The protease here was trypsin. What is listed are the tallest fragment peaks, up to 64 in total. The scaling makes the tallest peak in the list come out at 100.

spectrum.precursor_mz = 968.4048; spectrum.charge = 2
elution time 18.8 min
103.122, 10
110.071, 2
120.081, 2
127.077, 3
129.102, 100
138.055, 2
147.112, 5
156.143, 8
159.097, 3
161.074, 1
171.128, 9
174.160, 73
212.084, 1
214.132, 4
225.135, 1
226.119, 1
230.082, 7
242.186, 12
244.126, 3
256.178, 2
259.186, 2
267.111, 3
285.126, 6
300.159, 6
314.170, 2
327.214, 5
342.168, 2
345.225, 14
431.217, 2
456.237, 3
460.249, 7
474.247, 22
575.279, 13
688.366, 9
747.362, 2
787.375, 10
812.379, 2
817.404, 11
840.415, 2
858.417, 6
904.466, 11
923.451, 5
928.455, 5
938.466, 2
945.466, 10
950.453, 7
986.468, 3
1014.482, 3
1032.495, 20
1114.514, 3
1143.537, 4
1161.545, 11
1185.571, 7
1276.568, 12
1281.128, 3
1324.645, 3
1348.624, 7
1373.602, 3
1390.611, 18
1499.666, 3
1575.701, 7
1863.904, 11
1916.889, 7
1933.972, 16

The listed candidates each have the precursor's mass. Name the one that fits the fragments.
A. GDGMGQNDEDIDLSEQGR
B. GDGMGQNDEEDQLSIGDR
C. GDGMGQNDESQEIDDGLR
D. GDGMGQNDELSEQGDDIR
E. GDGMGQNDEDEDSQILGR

C fits best. The number of matched b and y ions is 6 for A, 7 for B, 12 for C, 7 for D and 7 for E.

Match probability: 99%
Peak labels:
b3	230.082
y3-H2O	327.214
y3	345.225
y4	460.249
y5	575.279
y6	688.366
y7	817.404
y8-NH3	928.455
y8	945.466
y9-H2O	1014.482
y9	1032.495
y10-H2O	1143.537
y10	1161.545
y11	1276.568
y12-NH3	1373.602
y12	1390.611
y14	1575.701